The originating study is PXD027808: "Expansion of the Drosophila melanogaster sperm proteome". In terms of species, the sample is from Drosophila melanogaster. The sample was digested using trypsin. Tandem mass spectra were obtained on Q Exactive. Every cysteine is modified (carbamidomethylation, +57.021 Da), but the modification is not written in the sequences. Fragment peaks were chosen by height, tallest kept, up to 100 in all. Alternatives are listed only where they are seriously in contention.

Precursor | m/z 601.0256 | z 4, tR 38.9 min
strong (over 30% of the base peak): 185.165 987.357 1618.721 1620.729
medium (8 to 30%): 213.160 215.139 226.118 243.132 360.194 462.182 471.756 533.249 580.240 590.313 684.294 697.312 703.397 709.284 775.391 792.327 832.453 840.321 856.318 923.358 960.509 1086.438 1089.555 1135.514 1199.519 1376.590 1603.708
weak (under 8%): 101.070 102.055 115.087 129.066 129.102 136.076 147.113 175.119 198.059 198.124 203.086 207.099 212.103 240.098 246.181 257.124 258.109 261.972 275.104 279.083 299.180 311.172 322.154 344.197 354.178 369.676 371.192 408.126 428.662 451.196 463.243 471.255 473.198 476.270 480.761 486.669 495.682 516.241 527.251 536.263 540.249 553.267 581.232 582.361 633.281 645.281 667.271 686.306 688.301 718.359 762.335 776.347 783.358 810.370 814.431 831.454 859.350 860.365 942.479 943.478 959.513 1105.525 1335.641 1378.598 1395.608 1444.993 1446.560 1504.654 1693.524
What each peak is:
mz,ion
175.119,y1
533.249,y4
718.359,y6
775.391,y7
1105.525,y10
553.267,y10++
633.281,y11++
697.312,y12++
1618.721,y14
540.249,y14+++
473.198,b4
684.294,b6
783.358,b7
516.241,y9-NH3++
1376.590,y12-NH3
688.301,y12-H2O++
1504.654,y13-NH3
1135.514,y20-NH3++
226.118,b2-NH3
667.271,b6-NH3
311.172,internal PNV
354.178,internal PQQ
101.070,imm(Q)
ID: NKDDPNVPQQCGCLGGKPCTR, near certain
Theoretical neutral mass: 2400.0733 Da
Explained intensity: 23%
Protein match: Uncharacterized protein (CG2164, Q8IMJ2)
Protein positions: 410-430
Precursor neutral mass: 2400.073 Da
Residues whose order the peaks leave open: N1-D4, P5-N6, P8-Q9, G12-L14, G16-K17, P18-T20
Looks chimeric with: IEQQINTEVK (2+), giving y1 147.113, b2 243.132, y2 246.181, b3 371.192, y4 476.270, y5 590.313, y6 703.397, y7 831.454, y8 959.513